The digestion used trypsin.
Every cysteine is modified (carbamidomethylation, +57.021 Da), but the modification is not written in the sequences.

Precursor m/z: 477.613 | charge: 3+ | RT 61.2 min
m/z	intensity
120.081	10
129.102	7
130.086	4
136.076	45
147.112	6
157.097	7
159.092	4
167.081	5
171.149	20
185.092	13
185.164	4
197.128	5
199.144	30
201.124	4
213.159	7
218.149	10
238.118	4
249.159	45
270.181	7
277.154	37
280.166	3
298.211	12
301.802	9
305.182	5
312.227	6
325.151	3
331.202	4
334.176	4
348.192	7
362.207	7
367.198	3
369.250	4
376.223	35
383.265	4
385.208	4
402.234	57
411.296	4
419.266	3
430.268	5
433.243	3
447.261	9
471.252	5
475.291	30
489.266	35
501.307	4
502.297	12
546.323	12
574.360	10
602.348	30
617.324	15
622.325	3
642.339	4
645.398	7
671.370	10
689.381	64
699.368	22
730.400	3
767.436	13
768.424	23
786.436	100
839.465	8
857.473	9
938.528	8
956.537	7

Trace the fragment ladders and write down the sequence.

The precursor m/z of 477.613 at charge 3+ translates to a neutral mass of 1429.817 Da.

The y ladder begins at 19.018 (water plus a proton) and is read from the C-terminus:
y1 147.112: +128.094 = K
y2 218.149: +71.037 = A
y3 305.182: +87.033 = S
y4 402.234: +97.052 = P
y5 489.266: +87.032 = S
y6 602.348: +113.082 = L/I
y7 689.381: +87.033 = S
y8 786.436: +97.055 = P
y9 857.473: +71.037 = A
y10 956.537: +99.064 = V
Gap between the last y ion and the whole peptide (MH+): 474.29 = an unassigned stretch

b-ion series, N-terminus onward, starting at 1.007 (a proton):
b2 277.154: +276.147 = maybe L/I + Y; order not shown
b3 376.223: +99.069 = V
b4 475.291: +99.068 = V
b5 574.360: +99.069 = V
b6 645.398: +71.038 = A

So far the sequence reads <276.147>VVVAPSLSPSAK, with masses in place of the unread parts. Each L may be isoleucine.

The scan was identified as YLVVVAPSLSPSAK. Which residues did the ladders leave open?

The gap of 276.147 is YL, calculated 276.147.
Calculated mass 1429.818 Da; observed 1429.817 Da.

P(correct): 0.99
Annotated peaks:
  129.102 y1-H2O
  130.086 y1-NH3
  136.076 imm(Y)
  147.112 y1
  157.097 int PS-CO
  167.081 int PS-H2O
  171.149 int VV-CO
  185.092 int PS
  185.164 int LV-CO
  199.144 int VV
  201.124 y2-NH3
  213.159 int LV
  218.149 y2
  249.159 a2
  270.181 int VVA
  277.154 b2
  298.211 int VVV
  305.182 y3
  312.227 int LVV
  369.250 int VVVA
  376.223 b3
  385.208 y4-NH3
  402.234 y4
  411.296 int LVVV
  471.252 y5-H2O
  475.291 b4
  489.266 y5
  574.360 b5
  602.348 y6
  645.398 b6
  671.370 y7-H2O
  689.381 y7
  768.424 y8-H2O
  786.436 y8
  839.465 y9-H2O
  857.473 y9
  938.528 y10-H2O
  956.537 y10